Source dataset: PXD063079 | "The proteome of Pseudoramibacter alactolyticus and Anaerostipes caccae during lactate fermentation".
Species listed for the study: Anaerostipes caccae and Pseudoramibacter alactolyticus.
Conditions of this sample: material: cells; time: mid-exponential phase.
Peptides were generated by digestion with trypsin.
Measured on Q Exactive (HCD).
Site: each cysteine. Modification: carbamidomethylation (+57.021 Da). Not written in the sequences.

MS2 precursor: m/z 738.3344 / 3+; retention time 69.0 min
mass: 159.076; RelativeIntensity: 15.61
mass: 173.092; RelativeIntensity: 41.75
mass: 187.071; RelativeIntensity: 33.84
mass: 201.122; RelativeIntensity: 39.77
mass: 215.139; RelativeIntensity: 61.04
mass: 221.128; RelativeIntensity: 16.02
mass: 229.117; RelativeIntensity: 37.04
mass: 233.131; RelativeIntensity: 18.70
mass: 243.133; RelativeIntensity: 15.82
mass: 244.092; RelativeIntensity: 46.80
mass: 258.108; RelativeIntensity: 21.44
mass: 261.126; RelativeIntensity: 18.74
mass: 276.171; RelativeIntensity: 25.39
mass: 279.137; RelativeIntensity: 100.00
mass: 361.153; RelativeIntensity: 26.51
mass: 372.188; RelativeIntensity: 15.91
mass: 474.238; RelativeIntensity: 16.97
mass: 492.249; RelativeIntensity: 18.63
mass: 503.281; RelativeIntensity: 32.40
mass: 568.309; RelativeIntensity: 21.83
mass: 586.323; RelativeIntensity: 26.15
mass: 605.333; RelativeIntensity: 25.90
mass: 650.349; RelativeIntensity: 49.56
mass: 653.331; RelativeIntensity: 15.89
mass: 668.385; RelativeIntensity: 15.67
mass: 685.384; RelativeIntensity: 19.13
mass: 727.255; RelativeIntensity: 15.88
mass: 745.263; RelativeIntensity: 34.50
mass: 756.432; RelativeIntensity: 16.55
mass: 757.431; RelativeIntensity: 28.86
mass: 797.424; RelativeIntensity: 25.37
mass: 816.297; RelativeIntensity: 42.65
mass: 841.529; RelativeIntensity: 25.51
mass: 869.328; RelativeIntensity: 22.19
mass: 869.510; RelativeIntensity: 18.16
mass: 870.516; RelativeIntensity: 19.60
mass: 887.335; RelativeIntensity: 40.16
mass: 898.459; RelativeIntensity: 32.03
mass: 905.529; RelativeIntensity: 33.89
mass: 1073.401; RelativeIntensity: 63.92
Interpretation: ADGADEADAAADLETFFKENL - secure, 99%
Chemical formula: C95H141N23O38; Monoisotopic mass: 2211.9808 Da; Precursor mass error: +0.3 ppm; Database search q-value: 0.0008; Residues the ladder does not order: A1-D2, A4-D8, A11-D12, L13-E14, K18-L21
Marked peaks: {"a2": 159.076, "b2": 187.071, "int. LE-CO": 215.139, "y2-NH3": 229.117, "int. LE": 243.133, "b3": 244.092, "int. ADA": 258.108, "int. FK": 276.171, "int. KEN": 372.188, "y4": 503.281, "y5": 650.349, "b8-H2O": 727.255, "b8": 745.263, "y6": 797.424, "b9": 816.297, "b10-H2O": 869.328, "b10": 887.335, "y7": 898.459, "b12": 1073.401}